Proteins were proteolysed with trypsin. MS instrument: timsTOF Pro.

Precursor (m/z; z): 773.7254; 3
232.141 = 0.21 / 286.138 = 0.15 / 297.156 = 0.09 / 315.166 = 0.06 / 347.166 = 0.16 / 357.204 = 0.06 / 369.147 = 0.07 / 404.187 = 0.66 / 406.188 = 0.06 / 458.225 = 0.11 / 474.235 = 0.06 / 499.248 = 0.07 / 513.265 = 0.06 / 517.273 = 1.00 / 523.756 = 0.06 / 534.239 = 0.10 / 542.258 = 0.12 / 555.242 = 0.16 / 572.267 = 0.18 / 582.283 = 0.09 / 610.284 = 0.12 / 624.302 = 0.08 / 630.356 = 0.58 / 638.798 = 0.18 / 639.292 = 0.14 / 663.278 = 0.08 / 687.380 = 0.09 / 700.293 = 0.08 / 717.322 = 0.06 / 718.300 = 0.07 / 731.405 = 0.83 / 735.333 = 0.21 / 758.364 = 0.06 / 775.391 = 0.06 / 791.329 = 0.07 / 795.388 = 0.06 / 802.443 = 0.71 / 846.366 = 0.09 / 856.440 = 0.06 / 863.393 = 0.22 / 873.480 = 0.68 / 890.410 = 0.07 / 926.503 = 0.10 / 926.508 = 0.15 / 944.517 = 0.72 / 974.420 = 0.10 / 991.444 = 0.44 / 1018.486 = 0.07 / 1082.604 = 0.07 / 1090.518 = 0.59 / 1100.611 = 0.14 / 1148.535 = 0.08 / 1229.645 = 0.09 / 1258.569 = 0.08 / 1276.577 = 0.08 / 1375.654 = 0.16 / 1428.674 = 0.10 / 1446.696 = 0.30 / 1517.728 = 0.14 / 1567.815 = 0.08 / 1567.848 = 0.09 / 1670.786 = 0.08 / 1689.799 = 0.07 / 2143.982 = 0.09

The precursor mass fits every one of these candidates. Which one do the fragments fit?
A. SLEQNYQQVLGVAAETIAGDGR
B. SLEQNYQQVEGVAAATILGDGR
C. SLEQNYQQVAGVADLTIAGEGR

Option B. Matched ions (b and y): 10 for A, 22 for B and 8 for C.

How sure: 99%
Explained peaks:
232.141  y2
286.138  int(VEG)
315.166  int(AAAT)
347.166  y3
357.204  y7-H2O++
404.187  y4
458.225  b4
517.273  y5
555.242  b5-NH3
572.267  b5
630.356  y6
717.322  b6-H2O
718.300  b6-NH3
731.405  y7
735.333  b6
802.443  y8
846.366  b7-NH3
856.440  y9-NH3
863.393  b7
873.480  y9
926.508  y10-H2O
944.517  y10
974.420  b8-NH3
991.444  b8
1082.604  y12-H2O
1090.518  b9
1100.611  y12
1229.645  y13
1258.569  b11-H2O
1276.577  b11
1375.654  b12
1428.674  b13-H2O
1446.696  b13
1517.728  b14
1567.815  y16-NH3
1689.799  b16